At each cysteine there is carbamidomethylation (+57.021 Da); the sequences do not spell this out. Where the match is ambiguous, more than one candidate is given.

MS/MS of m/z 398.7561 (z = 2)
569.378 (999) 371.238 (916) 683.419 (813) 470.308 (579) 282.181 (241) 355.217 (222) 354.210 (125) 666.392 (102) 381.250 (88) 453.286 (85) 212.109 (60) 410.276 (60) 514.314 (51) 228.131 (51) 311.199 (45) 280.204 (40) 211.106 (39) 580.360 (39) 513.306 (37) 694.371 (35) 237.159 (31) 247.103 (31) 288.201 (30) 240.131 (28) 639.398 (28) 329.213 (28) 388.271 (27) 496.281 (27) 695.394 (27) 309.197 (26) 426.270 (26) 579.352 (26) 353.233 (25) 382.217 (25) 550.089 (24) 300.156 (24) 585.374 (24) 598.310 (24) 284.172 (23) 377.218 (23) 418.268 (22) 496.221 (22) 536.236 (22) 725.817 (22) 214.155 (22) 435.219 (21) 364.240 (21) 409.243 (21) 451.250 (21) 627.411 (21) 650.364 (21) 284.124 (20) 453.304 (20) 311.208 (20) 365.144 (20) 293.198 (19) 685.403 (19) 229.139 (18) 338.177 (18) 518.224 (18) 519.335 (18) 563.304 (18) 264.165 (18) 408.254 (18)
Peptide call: LNVVPVR
Certainty: firm, 98%
Modified residues: none
Formula: C36H65N11O9
Calculated mass: 795.4967 Da
Mass error: +1.2 ppm
Share of listed intensity explained: 65%
Bonds covered: 4 of 6
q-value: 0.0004
Observed mass: 795.498 Da
Residues the ladder does not order: P5-R7
Fragment annotation: [(211.106, "b2-NH3"), (228.131, "b2"), (354.210, "y3-NH3"), (371.238, "y3"), (409.243, "b4-NH3"), (426.270, "b4"), (470.308, "y4"), (569.378, "y5"), (666.392, "y6-NH3"), (683.419, "y6")]

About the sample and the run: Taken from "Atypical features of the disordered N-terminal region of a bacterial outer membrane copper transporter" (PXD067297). The specimen is from Caulobacter vibrioides NA1000. The sample: strain: NA1000; medium: PYE. The enzyme used for digestion was trypsin. Note that the instrument was timsTOF Pro.